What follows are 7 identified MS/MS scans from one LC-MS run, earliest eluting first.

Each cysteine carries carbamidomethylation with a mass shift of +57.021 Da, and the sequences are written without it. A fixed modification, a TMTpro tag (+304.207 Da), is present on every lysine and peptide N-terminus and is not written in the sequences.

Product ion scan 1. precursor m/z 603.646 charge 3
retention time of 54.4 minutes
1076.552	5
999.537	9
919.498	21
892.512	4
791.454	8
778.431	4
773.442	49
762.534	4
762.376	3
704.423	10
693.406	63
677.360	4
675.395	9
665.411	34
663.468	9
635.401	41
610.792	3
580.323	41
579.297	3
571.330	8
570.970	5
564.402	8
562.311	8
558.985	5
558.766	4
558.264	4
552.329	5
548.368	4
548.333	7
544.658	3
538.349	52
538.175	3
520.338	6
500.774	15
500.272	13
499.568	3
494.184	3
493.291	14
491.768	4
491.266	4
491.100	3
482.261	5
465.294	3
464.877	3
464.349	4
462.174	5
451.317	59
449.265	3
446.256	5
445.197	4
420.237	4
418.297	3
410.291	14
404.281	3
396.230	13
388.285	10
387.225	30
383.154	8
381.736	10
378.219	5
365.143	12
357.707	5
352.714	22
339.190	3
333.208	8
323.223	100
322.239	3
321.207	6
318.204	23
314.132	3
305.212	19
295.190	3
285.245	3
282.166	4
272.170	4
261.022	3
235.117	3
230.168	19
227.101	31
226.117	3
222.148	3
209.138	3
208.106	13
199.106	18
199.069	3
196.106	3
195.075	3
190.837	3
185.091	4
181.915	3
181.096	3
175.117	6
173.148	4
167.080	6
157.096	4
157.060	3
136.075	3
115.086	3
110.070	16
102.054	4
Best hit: TSSLPESS(+79.97)PSK as its M+1 isotope [good]
Modifications: phosphorylation on S8
Fragment assignments:
| m/z | ion |
|---|---|
| 693.406 | b4+ |
| 451.317 | y1+ |
| 538.349 | y2+ |
| 580.323 | b3+ |
| 635.401 | y3+ |
| 665.411 | a4+ |
| 318.204 | y3++ |
| 352.714 | y4-H3PO4++ |
| 919.498 | b6+ |
| 305.212 | tag ion |
| 493.291 | b2+ |
| 396.230 | y5-H3PO4++ |
| 704.423 | y4-H3PO4+ |
| 675.395 | b4-H2O+ |
| 791.454 | y5-H3PO4+ |
| 562.311 | b3-H2O+ |
| 520.338 | y2-H2O+ |
| 552.329 | a3+ |
| 558.766 | y7++ 13C |
| 558.264 | y7++ |
| 102.054 | imm. E |
| 465.294 | a2+ |
| 314.132 | int(PES) |

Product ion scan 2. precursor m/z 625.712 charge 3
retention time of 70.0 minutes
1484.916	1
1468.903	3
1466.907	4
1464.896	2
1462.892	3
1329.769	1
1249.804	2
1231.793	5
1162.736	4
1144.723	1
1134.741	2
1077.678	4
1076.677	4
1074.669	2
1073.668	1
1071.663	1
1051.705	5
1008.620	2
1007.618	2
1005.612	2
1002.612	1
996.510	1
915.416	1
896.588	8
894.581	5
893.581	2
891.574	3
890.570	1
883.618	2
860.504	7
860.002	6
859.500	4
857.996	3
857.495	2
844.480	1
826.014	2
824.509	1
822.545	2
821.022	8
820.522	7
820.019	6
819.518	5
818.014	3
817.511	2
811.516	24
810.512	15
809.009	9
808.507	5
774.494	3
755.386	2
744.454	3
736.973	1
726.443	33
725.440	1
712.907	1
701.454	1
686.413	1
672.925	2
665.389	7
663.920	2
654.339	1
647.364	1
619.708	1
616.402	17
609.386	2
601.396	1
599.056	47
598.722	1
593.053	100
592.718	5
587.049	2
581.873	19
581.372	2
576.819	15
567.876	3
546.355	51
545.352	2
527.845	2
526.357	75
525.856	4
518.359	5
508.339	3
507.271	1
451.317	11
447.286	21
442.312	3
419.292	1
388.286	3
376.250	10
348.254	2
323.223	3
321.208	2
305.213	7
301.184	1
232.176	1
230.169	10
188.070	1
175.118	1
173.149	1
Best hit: AAVPT(+79.97)PAKK [firm]
Modifications: phosphorylation on T5
Fragment assignments:
| m/z | ion |
|---|---|
| 593.053 | p-H3PO4+++ |
| 526.357 | y4++ |
| 546.355 | b3+ |
| 726.443 | b5-H3PO4+ |
| 447.286 | b2+ |
| 616.402 | y6-H3PO4++ |
| 451.317 | y1+ |
| 376.250 | b1+ |
| 665.389 | y6++ |
| 305.213 | tag ion |
| 1051.705 | y4+ |
| 1231.793 | y6-H3PO4+ |
| 518.359 | a3+ |
| 442.312 | y2++ |
| 567.876 | y5-H3PO4++ |
| 348.254 | a1+ |
| 663.920 | b8-H3PO4++ |
| 1134.741 | y5-H3PO4+ |
| 883.618 | y2+ |
| 712.907 | b8++ |
| 619.708 | p-H2O+++ |
| 701.454 | y8-H3PO4++ |
| 601.396 | int(PAK) |
| 419.292 | a2+ |
| 1329.769 | y6+ |

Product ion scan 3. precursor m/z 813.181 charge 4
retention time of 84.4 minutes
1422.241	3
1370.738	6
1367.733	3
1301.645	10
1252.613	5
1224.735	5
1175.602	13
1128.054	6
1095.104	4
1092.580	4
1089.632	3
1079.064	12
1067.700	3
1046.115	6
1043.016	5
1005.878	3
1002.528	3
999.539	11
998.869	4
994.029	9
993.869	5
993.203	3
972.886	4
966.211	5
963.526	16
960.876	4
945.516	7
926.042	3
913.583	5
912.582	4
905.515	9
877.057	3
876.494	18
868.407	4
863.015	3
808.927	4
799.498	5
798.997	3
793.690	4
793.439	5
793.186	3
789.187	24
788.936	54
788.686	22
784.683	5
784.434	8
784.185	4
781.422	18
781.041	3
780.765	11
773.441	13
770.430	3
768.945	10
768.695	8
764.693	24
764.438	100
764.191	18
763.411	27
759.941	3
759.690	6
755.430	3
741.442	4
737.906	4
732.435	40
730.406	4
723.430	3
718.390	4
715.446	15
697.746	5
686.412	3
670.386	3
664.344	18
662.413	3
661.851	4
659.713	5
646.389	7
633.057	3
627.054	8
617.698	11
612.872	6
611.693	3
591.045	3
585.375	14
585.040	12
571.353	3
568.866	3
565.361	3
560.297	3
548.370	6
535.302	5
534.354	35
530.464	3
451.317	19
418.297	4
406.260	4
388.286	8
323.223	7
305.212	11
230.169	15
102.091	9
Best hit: TEEVLSPDGS(+79.97)PSKS(+79.97)PSKK [good]
Modifications: phosphorylation on S10 and phosphorylation on S14
Fragment assignments:
| m/z | ion |
|---|---|
| 788.936 | p-H3PO4++++ 13C |
| 534.354 | y4++ |
| 763.411 | b4+ |
| 789.187 | p-H3PO4++++ 13C2 |
| 788.686 | p-H3PO4++++ |
| 451.317 | y1+ |
| 876.494 | b5+ |
| 664.344 | b3+ |
| 963.526 | b6+ |
| 1175.602 | b8+ |
| 617.698 | y8+++ |
| 305.212 | tag ion |
| 1301.645 | b10-H3PO4+ |
| 945.516 | b6-H2O+ |
| 1043.016 | b14-H3PO4++ |
| 535.302 | b2+ |
| 406.260 | b1+ |
| 808.927 | p-NH3++++ |
| 1095.104 | y12-H3PO4++ |
| 877.057 | y8-H3PO4++ |
| 1067.700 | y4+ |
| 568.866 | y5-H3PO4++ |
| 926.042 | y8++ |

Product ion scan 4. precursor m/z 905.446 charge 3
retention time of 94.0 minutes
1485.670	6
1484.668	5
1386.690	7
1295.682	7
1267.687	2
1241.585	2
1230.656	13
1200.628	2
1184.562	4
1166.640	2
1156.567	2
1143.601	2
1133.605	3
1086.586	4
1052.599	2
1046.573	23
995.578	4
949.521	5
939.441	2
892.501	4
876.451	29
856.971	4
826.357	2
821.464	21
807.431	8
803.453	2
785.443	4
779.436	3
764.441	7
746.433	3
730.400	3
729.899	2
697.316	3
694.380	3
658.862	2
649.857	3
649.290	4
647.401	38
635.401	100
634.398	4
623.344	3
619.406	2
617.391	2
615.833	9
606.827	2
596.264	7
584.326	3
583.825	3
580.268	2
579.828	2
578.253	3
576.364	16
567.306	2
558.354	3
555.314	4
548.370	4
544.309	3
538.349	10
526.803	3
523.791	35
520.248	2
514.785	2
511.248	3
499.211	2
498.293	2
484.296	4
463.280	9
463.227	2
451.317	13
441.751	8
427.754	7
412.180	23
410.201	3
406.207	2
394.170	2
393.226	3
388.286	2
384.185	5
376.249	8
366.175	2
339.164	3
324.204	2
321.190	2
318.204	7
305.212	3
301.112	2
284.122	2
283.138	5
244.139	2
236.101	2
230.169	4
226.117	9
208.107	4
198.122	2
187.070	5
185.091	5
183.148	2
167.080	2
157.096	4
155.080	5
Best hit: ASLACS(+79.97)PLGGGEPSPGAGEPSK [firm]
Modifications: phosphorylation on S6
Fragment assignments:
| m/z | ion |
|---|---|
| 635.401 | y3+ |
| 647.401 | b4+ |
| 523.791 | y8++ |
| 876.451 | b6-H3PO4+ |
| 1046.573 | y8+ |
| 412.180 | int(PGAGE) |
| 821.464 | y5+ |
| 576.364 | b3+ |
| 451.317 | y1+ |
| 1230.656 | y10+ |
| 538.349 | y2+ |
| 615.833 | y10++ |
| 463.280 | b2+ |
| 226.117 | int(PGA) |
| 376.249 | b1+ |
| 807.431 | b5+ |
| 318.204 | y3++ |
| 764.441 | y4+ |
| 1386.690 | b12-H3PO4+ |
| 1485.670 | b12+ 13C |
| 185.091 | int(PS) |
| 155.080 | int(PG) |
| 283.138 | int(PGAG) |
| 949.521 | y7+ |
| 1484.668 | b12+ |
| 187.070 | int(GE) |
| 892.501 | y6+ |
| 1086.586 | b8-H3PO4+ |
| 548.370 | a3+ |
| 1184.562 | b8+ |
| 157.096 | int(PS-CO) |
| 410.201 | int(PSPGA) |
| 305.212 | tag ion |
| 746.433 | y4-H2O+ |
| 779.436 | a5+ |
| 558.354 | b3-H2O+ |
| 1133.605 | y9+ |
| 339.164 | int(PSPG) |
| 511.248 | int(PLGGGE) |
| 514.785 | y8-H2O++ |
| 284.122 | int(GEP) |
| 567.306 | y9++ |
| 619.406 | a4+ |
| 803.453 | y5-H2O+ |
| 617.391 | y3-H2O+ |
| 1156.567 | a8+ |
| 1143.601 | b9-H3PO4+ |
| 167.080 | int(PS-H2O) |
| 301.112 | int(GGGE) |
| 606.827 | y10-H2O++ |
| 1241.585 | b9+ |
| 1200.628 | b10-H3PO4+ |

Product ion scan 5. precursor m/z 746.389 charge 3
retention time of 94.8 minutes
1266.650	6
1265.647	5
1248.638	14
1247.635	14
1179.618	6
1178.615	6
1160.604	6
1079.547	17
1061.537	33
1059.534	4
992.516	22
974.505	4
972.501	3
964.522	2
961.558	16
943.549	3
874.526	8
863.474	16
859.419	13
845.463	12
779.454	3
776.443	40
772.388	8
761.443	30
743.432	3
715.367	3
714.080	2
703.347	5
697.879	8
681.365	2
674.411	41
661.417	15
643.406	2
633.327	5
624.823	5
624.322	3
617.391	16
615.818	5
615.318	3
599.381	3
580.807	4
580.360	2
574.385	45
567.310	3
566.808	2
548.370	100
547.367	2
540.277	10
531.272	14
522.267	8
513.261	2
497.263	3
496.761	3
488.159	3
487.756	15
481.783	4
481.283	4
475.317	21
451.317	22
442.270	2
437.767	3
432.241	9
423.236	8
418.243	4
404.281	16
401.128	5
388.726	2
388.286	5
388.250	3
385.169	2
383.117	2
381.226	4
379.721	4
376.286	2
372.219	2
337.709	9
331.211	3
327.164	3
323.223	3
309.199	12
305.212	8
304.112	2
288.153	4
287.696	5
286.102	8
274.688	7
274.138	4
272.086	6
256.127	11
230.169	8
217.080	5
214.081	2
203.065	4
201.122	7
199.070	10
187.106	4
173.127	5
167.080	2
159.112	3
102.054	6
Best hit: VAVSDSESVSLSGS(+79.97)PK [firm]
Modifications: phosphorylation on S14
Fragment assignments:
| m/z | ion |
|---|---|
| 548.370 | y2+ |
| 574.385 | b3+ |
| 674.411 | y4-H3PO4+ |
| 776.443 | b5+ |
| 1061.537 | b8-H2O+ |
| 761.443 | y5-H3PO4+ |
| 992.516 | b7+ |
| 451.317 | y1+ |
| 475.317 | b2+ |
| 1079.547 | b8+ |
| 863.474 | b6+ |
| 617.391 | y3-H3PO4+ |
| 961.558 | y7-H3PO4+ |
| 404.281 | b1+ |
| 661.417 | b4+ |
| 1248.638 | b10-H2O+ 13C |
| 1247.635 | b10-H2O+ |
| 859.419 | y5+ |
| 309.199 | y3-H3PO4++ |
| 845.463 | b6-H2O+ |
| 256.127 | int(SVS-H2O) |
| 199.070 | int(SE-H2O) |
| 337.709 | y4-H3PO4++ |
| 286.102 | int(SES-H2O) |
| 874.526 | y6-H3PO4+ |
| 305.212 | tag ion |
| 772.388 | y4+ |
| 274.688 | y2++ |
| 201.122 | int(SL) |
| 1179.618 | b9+ 13C |
| 1160.604 | b9-H2O+ |
| 1266.650 | b10+ 13C |
| 102.054 | imm. E |
| 1178.615 | b9+ |
| 173.127 | int(SL-CO) |
| 217.080 | int(SE) |
| 1265.647 | b10+ |
| 203.065 | int(SD) |
| 1059.534 | y7+ |
| 974.505 | b7-H2O+ |
| 187.106 | int(VS) |
| 481.783 | y7-H3PO4++ 13C |
| 381.226 | y5-H3PO4++ |
| 288.153 | int(SLS) |
| 481.283 | y7-H3PO4++ |
| 274.138 | int(SVS) |
| 715.367 | y3+ |
| 159.112 | int(VS-CO) |
| 437.767 | y6-H3PO4++ |
| 972.501 | y6+ |
| 376.286 | a1+ |
| 964.522 | a7+ |
| 304.112 | int(SES) |
| 643.406 | b4-H2O+ |

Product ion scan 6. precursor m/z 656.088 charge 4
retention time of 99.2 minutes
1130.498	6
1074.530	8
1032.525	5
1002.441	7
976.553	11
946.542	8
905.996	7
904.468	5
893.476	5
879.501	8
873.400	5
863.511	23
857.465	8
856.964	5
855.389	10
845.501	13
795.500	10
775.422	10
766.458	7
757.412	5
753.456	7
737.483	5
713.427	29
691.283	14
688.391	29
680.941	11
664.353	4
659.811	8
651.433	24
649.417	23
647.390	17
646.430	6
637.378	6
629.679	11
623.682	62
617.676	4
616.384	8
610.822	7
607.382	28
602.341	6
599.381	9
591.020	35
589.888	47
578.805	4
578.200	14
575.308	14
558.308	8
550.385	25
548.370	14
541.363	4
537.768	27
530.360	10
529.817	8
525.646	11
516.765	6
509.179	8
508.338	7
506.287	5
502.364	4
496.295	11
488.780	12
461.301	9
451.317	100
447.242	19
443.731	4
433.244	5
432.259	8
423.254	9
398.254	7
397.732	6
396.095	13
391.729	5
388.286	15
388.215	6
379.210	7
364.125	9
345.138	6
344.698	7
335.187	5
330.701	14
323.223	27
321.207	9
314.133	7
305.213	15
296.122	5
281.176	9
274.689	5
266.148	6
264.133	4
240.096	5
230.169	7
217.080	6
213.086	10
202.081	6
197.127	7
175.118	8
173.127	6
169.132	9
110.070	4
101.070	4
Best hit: SNS(+79.97)LSEQLTVNSNPDTVK [good]
Modifications: phosphorylation on S3
Fragment assignments:
| m/z | ion |
|---|---|
| 451.317 | y1+ |
| 688.391 | b4-H3PO4+ |
| 550.385 | y2+ |
| 651.433 | y3+ |
| 863.511 | y5+ |
| 305.213 | tag ion |
| 575.308 | b3-H3PO4+ |
| 845.501 | y5-H2O+ |
| 855.389 | b5-H2O+ |
| 775.422 | b5-H3PO4+ |
| 423.254 | y5-H2O++ |
| 432.259 | y5++ |
| 314.133 | int(PDT) |
| 1002.441 | b6+ |
| 766.458 | y4+ |
| 345.138 | int(SEQ) |
| 1130.498 | b7+ |
| 1032.525 | b7-H3PO4+ |
| 296.122 | int(PDT-H2O) |
| 506.287 | b2+ |
| 873.400 | b5+ |
| 904.468 | b6-H3PO4+ |
| 101.070 | imm. Q |

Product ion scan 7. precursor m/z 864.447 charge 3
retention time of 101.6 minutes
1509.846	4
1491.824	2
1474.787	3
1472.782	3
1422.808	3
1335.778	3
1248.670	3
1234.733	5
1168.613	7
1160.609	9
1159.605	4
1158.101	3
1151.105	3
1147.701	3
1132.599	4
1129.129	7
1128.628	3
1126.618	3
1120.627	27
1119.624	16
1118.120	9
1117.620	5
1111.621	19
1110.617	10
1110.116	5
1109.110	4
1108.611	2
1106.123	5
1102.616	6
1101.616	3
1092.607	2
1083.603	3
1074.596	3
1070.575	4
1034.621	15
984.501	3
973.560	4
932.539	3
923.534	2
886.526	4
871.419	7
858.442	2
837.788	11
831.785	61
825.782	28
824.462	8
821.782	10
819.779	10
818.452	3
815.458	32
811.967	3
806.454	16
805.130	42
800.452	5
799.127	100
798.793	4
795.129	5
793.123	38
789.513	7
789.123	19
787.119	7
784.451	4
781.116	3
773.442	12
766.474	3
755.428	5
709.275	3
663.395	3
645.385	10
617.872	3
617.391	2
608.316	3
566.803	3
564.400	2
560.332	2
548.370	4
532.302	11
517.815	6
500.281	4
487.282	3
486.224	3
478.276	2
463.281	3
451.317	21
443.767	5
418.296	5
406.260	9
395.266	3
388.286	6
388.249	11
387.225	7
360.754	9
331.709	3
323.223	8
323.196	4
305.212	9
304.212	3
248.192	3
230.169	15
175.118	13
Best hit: TGS(+79.97)LQLSSTSIGTSS(+79.97)LKR [good]
Modifications: phosphorylation on S3 and phosphorylation on S15
Fragment assignments:
| m/z | ion |
|---|---|
| 831.785 | p-H3PO4+++ |
| 1034.621 | y7-H3PO4+ |
| 175.118 | y1+ |
| 773.442 | b5-H3PO4+ |
| 532.302 | b3-H3PO4+ |
| 645.385 | b4-H3PO4+ |
| 305.212 | tag ion |
| 406.260 | b1+ |
| 360.754 | y3++ |
| 871.419 | b5+ |
| 517.815 | y7-H3PO4++ |
| 1234.733 | y9-H3PO4+ |
| 755.428 | y12-H3PO4++ |
| 1509.846 | y12-H3PO4+ |
| 886.526 | b6-H3PO4+ |
| 1132.599 | y7+ |
| 973.560 | b7-H3PO4+ |
| 395.266 | y4-H3PO4++ |
| 463.281 | b2+ |
| 1147.701 | y8-H3PO4+ |
| 984.501 | b6+ |
| 304.212 | y2++ |
| 1248.670 | b10-H3PO4+ |
| 1335.778 | y10-H3PO4+ |
| 811.967 | y13-H3PO4++ |
| 1422.808 | y11-H3PO4+ |
| 932.539 | y15-H3PO4++ |
| 566.803 | y7++ |
| 617.872 | y9-H3PO4++ |
| 858.442 | p-H2O+++ |

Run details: Experimental condition: fraction: 6. Enzyme: trypsin. Fragment ions were generated by HCD.